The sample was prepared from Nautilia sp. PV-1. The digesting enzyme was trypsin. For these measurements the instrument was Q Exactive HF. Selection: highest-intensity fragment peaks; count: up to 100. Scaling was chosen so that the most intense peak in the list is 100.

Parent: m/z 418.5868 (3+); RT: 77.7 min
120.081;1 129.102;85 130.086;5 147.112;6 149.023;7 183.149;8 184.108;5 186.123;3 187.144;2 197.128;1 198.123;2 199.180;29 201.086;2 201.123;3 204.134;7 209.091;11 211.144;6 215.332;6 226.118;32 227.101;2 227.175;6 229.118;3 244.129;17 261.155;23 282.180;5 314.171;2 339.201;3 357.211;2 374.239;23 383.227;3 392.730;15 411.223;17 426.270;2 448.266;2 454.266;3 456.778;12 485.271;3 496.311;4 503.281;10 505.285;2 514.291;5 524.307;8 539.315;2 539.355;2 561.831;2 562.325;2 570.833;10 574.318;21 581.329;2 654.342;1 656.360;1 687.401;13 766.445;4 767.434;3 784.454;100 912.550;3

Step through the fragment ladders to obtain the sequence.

The neutral mass calculated from the precursor m/z 418.5868 and charge 3+ is 1252.739 Da.

y ladder, starting at 19.018 for water plus a proton, read from the C-terminus:
y1 147.112: +128.094 = K
y2 204.134: +57.022 = G
y3 261.155: +57.021 = G
y4 374.239: +113.084 = L/I
y5 503.281: +129.042 = E
y6 574.318: +71.037 = A
y7 687.401: +113.083 = L/I
y8 784.454: +97.053 = P
y9 912.550: +128.096 = K
MH+ - last y ion: 341.20 = unidentified residues

Sequence with mass gaps: [341.20]KPLAELGGK. Any L could be I.

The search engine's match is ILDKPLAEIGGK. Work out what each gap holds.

- ILD: calculated 341.195, observed 341.20
Total: 1252.739 Da calculated, 1252.739 Da from the precursor.

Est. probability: 99%
Marked peaks: y1+ 147.112 | y2+ 204.134 | y3+ 261.155 | y4+ 374.239 | y5+ 503.281 | y6+ 574.318 | y7+ 687.401 | y8+ 784.454 | y8++ 392.730 | y9+ 912.550 | y9++ 456.778 | y10++ 514.291 | y11++ 570.833 | b2+ 227.175 | y1-H2O+ 129.102 | y1-NH3+ 130.086 | y2-H2O+ 186.123 | y3-NH3+ 244.129 | y4-NH3+ 357.211 | y5-H2O+ 485.271 | y8-H2O+ 766.445 | y8-NH3+ 767.434 | y9-NH3++ 448.266 | y10-H2O++ 505.285 | y11-H2O++ 561.831 | y11-NH3++ 562.325 | a2+ 199.180 | int. PL-CO 183.149 | int. AE 201.086 | int. LD-CO 201.123 | int. PL 211.144 | int. LD 229.118 | int. PLA 282.180 | int. LAE 314.171 | int. PLAE 411.223 | int. LDKP 454.266 | int. PLAEI 524.307 | int. PLAEIG 581.329